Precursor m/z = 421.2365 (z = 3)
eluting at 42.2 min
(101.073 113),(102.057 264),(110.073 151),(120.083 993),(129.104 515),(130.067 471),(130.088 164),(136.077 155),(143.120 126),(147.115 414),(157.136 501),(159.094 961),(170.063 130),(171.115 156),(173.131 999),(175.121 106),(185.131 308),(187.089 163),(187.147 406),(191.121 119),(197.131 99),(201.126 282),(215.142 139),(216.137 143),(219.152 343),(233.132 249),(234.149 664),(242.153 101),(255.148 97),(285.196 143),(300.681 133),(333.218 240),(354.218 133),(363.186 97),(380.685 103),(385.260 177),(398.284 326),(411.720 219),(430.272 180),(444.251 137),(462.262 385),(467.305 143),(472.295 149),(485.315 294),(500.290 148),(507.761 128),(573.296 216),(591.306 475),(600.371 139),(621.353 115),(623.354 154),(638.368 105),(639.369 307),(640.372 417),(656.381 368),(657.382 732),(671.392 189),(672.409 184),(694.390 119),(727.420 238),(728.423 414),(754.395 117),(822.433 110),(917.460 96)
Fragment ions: 147.12: y1+ +K, 234.15: y2+ +S, 333.22: y3+ +V, 462.26: y4+ +E, 591.31: y5+ +E, 285.20: b3+ +KGV, 398.28: b4+ +L, 485.32: b5+ +S, 671.39: b6+ +W, 129.10: y1-H2O+, 130.09: y1-NH3+, 216.14: y2-H2O+, 444.25: y4-H2O+, 573.30: y5-H2O+, 380.69: y6-NH3++, 467.31: b5-H2O+, 102.06: imm. E, 159.09: imm. W
Putative peptide: KGVLSWEEVSK
Confidence: firm, 99%
Mods: none | Matched intensity: 34% | Cleavages seen: 8 of 10 | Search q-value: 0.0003 | Order not shown by the fragments: K1-V3
Looks chimeric with: IAGVDIPR [z=2] - 175.12: y1+, 185.13: b2+, 242.15: b3+, 385.26: y3+, 500.29: y4+, 656.38: y6+, 727.42: y7+

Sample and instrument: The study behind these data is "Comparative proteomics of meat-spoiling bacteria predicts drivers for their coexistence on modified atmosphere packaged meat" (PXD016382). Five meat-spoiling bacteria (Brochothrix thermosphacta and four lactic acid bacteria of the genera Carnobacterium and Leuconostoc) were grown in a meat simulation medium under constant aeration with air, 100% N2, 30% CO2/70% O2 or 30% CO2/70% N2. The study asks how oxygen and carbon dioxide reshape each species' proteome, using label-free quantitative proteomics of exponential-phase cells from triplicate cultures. Recorded for this sample: material: bacterial cells; medium: meat simulation medium; time: exponential growth phase. Protease for the digest: trypsin. Instrument: Q Exactive HF-X, HCD.